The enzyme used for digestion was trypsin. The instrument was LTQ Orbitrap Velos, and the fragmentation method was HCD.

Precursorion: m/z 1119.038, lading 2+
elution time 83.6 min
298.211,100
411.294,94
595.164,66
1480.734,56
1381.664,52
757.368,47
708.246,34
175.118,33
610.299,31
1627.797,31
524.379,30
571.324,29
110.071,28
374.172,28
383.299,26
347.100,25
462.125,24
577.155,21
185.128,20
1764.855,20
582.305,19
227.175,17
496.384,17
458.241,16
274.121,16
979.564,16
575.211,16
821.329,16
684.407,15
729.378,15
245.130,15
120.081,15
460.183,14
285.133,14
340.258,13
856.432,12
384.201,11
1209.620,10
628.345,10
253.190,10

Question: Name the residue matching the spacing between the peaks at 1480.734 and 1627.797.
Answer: The gap amounts to 147.063; the matching residue is phenylalanine (F) at residue mass 147.068.

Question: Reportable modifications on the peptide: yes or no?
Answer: No reportable modification.

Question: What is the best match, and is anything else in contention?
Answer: MLEVHFVGDDDVLNHILDR (prob. 90%)

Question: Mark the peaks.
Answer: 110.071 H immonium, 120.081 F immonium, 175.118 y1, 245.130 b2, 374.172 b3, 384.201 internal-VHF, 582.305 a5, 610.299 b5, 729.378 a6, 757.368 b6, 856.432 b7, 979.564 y8, 1209.620 y10, 1381.664 y12, 1480.734 y13, 1627.797 y14, 1764.855 y15

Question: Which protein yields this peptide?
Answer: Origin recognition complex subunit 2 (ORC2, Q13416), residues 11 to 29.

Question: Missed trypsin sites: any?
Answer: None were missed.

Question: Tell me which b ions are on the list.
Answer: b2, b3, b5, b6 and b7.